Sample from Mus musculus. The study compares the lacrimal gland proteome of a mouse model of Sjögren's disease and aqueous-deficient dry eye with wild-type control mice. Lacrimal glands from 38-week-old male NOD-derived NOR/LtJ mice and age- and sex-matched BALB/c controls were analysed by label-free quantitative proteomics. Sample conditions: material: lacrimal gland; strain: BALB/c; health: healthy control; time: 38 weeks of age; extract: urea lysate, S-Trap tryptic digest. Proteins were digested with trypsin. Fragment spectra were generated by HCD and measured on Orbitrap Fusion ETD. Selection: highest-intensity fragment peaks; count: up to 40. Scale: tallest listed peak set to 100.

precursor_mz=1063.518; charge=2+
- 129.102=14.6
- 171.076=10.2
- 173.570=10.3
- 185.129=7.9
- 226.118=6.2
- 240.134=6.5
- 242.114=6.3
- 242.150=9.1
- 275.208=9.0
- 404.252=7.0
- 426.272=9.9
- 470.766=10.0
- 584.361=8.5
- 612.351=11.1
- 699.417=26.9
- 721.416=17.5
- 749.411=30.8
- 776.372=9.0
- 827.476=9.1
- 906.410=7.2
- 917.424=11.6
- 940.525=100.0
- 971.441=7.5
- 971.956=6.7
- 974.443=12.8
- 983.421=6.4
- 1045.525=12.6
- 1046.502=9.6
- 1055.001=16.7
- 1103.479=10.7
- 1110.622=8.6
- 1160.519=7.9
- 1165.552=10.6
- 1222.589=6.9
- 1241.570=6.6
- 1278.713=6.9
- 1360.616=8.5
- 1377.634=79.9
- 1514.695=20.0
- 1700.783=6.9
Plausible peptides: {"LALQWHPDNFQNEEEKK": "99%"}
Calculated mass: 2125.0229 Da
Cleavages seen: 9 of 16
From protein: DnaJ homolog subfamily C member 3 (Dnajc3, Q91YW3)
Location: 417-433
Organism: Mus musculus
Observed mass: 2125.021 Da
Order not fixed by the main ion series: L1-A2, L3-Q4, P7-D8, N9-F10, N12-E14
Peaks accounted for: [(129.102, "y1-H2O"), (185.129, "b2"), (242.150, "internal LQ"), (275.208, "y2"), (404.252, "y3"), (426.272, "b4"), (584.361, "a5"), (612.351, "b5"), (721.416, "a6"), (749.411, "b6"), (776.372, "y6"), (906.410, "y14-NH3++"), (917.424, "b15-H2O++"), (1055.001, "p-NH3++"), (1165.552, "y9"), (1222.589, "b10"), (1360.616, "y11-NH3"), (1377.634, "y11"), (1514.695, "y12"), (1700.783, "y13")]